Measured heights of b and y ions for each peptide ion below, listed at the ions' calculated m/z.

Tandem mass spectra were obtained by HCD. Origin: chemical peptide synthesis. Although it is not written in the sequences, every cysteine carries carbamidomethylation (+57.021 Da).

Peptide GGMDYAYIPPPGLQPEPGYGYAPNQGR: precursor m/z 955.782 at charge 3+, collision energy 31
175.119	54	y_1
232.140	6	y_2
360.199	3	y_3
361.118	16	b_4
403.201	9	y_7++
474.242	9	y_4
571.295	40	y_5
590.281	5	y_11++
595.218	17	b_6
642.332	25	y_6
703.328	5	y_13++
758.281	8	b_7
767.358	2	y_14++
805.395	10	y_7
862.417	25	y_8
871.365	26	b_8
900.937	7	y_17++
949.463	71	y_18++
997.990	100	y_19++
1025.480	26	y_9
1054.532	13	y_20++
1082.501	3	y_10
1171.582	5	y_22++
1179.554	53	y_11
1219.545	2	b_12
1308.597	27	y_12
1404.658	5	y_26++
1405.650	38	y_13
1533.708	3	y_14
1686.783	4	b_16
1800.866	3	y_17

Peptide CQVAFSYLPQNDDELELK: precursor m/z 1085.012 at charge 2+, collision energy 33
147.113	5	y_1
260.197	10	y_2
289.096	89	b_2
388.165	56	b_3
389.239	5	y_3
459.202	23	b_4
502.324	8	y_4
600.791	1	y_10++
606.270	5	b_5
631.366	10	y_5
693.302	2	b_6
746.393	11	y_6
856.366	1	b_7
861.420	7	y_7
969.450	1	b_8
975.463	12	y_8
1103.521	3	y_9
1200.574	100	y_10
1313.658	17	y_11
1476.722	8	y_12
1563.754	13	y_13
1710.822	6	y_14
1781.859	4	y_15
1880.928	1	y_16

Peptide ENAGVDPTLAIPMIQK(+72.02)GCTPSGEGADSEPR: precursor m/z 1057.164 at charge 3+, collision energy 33
175.119	71	y_1
244.093	34	b_2
272.172	52	y_2
488.246	25	y_4
551.244	21	y_11++
603.273	14	y_5
731.332	32	y_7
917.396	15	y_9
968.468	14	b_10
1081.552	16	b_11
1101.481	100	y_11
1202.528	24	y_12
1419.580	12	y_14

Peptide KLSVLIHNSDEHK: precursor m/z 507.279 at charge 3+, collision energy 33
147.113	55	y_1
284.172	38	y_2
396.261	17	b_7++
433.691	43	y_7++
541.371	21	b_5
615.273	17	y_5
639.826	78	y_11++
687.362	16	b_12++
696.367	44	y_12++
729.316	67	y_6
866.375	100	y_7
979.459	24	y_8

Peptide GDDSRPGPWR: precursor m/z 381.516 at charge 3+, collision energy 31
173.056	24	b_2
175.119	100	y_1
229.629	7	y_3++
258.140	1	y_4++
288.083	1	b_3
306.666	8	y_5++
314.638	1	b_6++
361.198	5	y_2
384.717	10	y_6++
428.233	75	y_7++
458.251	8	y_3
485.746	94	y_8++
515.273	8	y_4
531.216	1	b_5
543.260	11	y_9++
612.325	18	y_5
628.269	1	b_6
685.290	1	b_7

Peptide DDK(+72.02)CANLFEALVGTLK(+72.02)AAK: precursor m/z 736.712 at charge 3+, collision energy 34
147.113	9	y_1
218.150	10	y_2
231.061	2	b_2
289.187	20	y_3
431.177	22	b_3
489.303	24	y_4
602.387	9	y_5
703.435	17	y_6
760.456	100	y_7
859.525	58	y_8
972.609	16	y_9
1043.646	11	y_10
1172.688	7	y_11
1319.757	3	y_12

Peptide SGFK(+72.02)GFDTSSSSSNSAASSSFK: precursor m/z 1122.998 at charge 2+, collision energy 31
147.113	35	y_1
292.129	30	b_3
294.181	20	y_2
381.213	11	y_3
468.245	21	y_4
492.245	100	b_4
549.267	29	b_5
555.277	92	y_5
626.314	51	y_6
667.297	6	y_14++
696.335	5	b_6
697.352	44	y_7
775.334	5	y_16++
784.384	7	y_8
811.362	28	b_7
898.427	29	y_9
912.410	11	b_8
977.437	13	y_19++
985.458	26	y_10
999.442	8	b_9
1072.491	35	y_11
1086.474	2	b_10
1159.523	32	y_12
1246.555	52	y_13
1333.587	41	y_14
1434.634	31	y_15
1549.661	33	y_16
1696.730	4	y_17
1753.751	31	y_18
1953.867	4	y_19

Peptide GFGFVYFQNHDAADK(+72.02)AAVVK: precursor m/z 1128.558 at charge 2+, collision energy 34
147.113	68	y_1
205.097	65	b_2
246.181	99	y_2
262.119	100	b_3
345.250	40	y_3
409.187	61	b_4
416.287	48	y_4
487.324	28	y_5
508.255	28	b_5
671.319	18	b_6
687.440	44	y_6
785.341	5	b_14++
793.402	15	y_14++
802.467	18	y_7
818.387	6	b_7
873.504	15	y_8
874.934	22	y_15++
885.400	7	b_15++
920.918	4	b_16++
924.468	7	y_16++
944.541	32	y_9
946.446	7	b_8
1026.513	7	y_18++
1059.568	36	y_10
1196.627	39	y_11
1310.670	31	y_12
1312.575	12	b_11
1383.612	19	b_12
1438.729	16	y_13
1454.649	15	b_13
1569.676	37	b_14
1585.797	24	y_14
1748.860	22	y_15
1769.792	7	b_15
1840.829	8	b_16
1847.929	4	y_16
1911.866	10	b_17

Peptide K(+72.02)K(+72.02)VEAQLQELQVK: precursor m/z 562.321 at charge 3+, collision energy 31
147.113	48	y_1
201.123	4	b_2++
244.166	5	y_4++
246.181	41	y_2
315.179	20	b_4++
350.697	35	b_5++
372.716	9	y_6++
374.240	25	y_3
401.239	78	b_2
414.727	10	b_6++
471.269	8	b_7++
487.324	50	y_4
500.308	62	b_3
535.298	3	b_8++
593.327	3	y_10++
599.819	9	b_9++
616.366	100	y_5
629.350	85	b_4
656.361	4	b_10++
700.388	64	b_5
744.425	87	y_6
769.925	1	b_12++
828.446	63	b_6
857.509	47	y_7
941.530	12	b_7
985.568	1	y_8
1069.589	1	b_8
1185.647	1	y_10
1198.631	1	b_9

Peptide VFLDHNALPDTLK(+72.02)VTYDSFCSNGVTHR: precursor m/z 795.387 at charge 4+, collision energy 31
156.593	1	y_2++
175.119	34	y_1
207.116	19	y_3++
247.144	12	b_2
285.161	5	y_5++
312.178	19	y_2
360.228	9	b_3
363.682	2	b_6++
385.699	6	y_7++
399.201	11	b_7++
413.226	50	y_3
427.188	10	y_11+++
455.743	3	b_8++
475.255	1	b_4
504.269	1	b_9++
512.294	6	y_4
569.315	21	y_5
612.306	20	b_11++
612.314	20	b_5
668.848	1	b_12++
683.358	16	y_6
726.357	11	b_6
750.376	15	b_19+++
757.023	2	y_19+++
768.906	1	b_13++
770.390	35	y_7
797.394	51	b_7
818.397	10	y_21+++
818.441	1	b_14++
868.965	3	b_15++
910.478	100	b_8
1008.010	2	b_17++
1122.558	8	b_10
1135.031	5	y_19++
1223.605	7	b_11
1227.092	1	y_21++
1336.690	10	b_12
1536.806	1	b_13
1543.659	1	y_13

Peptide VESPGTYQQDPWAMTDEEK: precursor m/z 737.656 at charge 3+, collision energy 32
147.113	18	y_1
229.118	95	b_2
276.155	19	y_2
316.150	39	b_3
405.198	19	y_3
413.203	3	b_4
470.225	13	b_5
520.225	26	y_4
553.745	78	y_9++
571.272	24	b_6
611.258	4	y_10++
621.273	58	y_5
734.336	23	b_7
752.313	62	y_6
823.350	88	y_7
862.394	15	b_8
948.409	15	y_16++
990.453	7	b_9
1009.430	38	y_8
1105.480	7	b_10
1106.482	100	y_9
1202.532	2	b_11
1221.509	17	y_10
1349.568	6	y_11
1590.689	1	b_14
1798.759	1	y_15

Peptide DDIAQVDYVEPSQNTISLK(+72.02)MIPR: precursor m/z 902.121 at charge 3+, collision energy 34
175.119	28	y_1
231.061	12	b_2
272.172	74	y_2
344.145	39	b_3
358.710	2	y_5++
385.256	21	y_3
415.182	29	b_4
415.252	3	y_6++
516.296	22	y_4
543.241	21	b_5
642.309	11	b_6
716.412	27	y_5
757.336	5	b_7
778.927	9	y_13++
829.496	20	y_6
843.448	3	y_14++
916.528	100	y_7
920.400	8	b_8
1019.468	4	b_9
1029.613	48	y_8
1130.660	22	y_9
1244.703	29	y_10
1372.762	7	y_11
1459.794	7	y_12
1556.846	24	y_13
1685.889	5	y_14